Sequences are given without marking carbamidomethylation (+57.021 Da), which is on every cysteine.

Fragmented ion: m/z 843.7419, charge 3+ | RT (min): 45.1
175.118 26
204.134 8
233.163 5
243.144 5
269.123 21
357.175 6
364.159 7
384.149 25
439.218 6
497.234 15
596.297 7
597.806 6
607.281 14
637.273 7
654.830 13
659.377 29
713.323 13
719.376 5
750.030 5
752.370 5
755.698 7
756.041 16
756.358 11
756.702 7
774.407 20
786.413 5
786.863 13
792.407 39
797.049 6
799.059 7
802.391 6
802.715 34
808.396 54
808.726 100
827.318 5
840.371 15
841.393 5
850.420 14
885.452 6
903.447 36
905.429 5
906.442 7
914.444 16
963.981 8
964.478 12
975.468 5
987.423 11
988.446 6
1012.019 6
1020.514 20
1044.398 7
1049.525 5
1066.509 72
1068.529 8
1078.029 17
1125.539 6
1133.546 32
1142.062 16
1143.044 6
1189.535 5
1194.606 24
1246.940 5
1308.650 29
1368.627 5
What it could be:
1. NMQDLVEDFKNKYEDEINKR with an M+1 precursor	0.90
Formula: C108H170N30O38S
Calculated monoisotopic mass: 2527.2013 Da
Backbone bonds with an ion: 13 of 19
Precursor neutral mass: 2528.204 Da (M+1 peak)
Fragment assignments: 1066.509: y8+; 792.407: y12++; 903.447: y7+; 1133.546: y18-NH3++; 1308.650: y10+; 659.377: y5+; 175.118: y1+; 1194.606: y9+; 1020.514: y16++; 774.407: y6+; 1078.029: y17++; 914.444: y14++; 1142.062: y18++; 654.830: y10++; 964.478: y15++ isotope; 963.981: y15++; 597.806: y9++; 357.175: internal-QDL; 905.429: y14-H2O++; 243.144: internal-KN

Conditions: Sample origin: Homo sapiens. The sample: material: urine; method: MStern blot, Q Exactive, 75 min gradient, DDA. Proteins were proteolysed with trypsin. How were the ions fragmented? By HCD.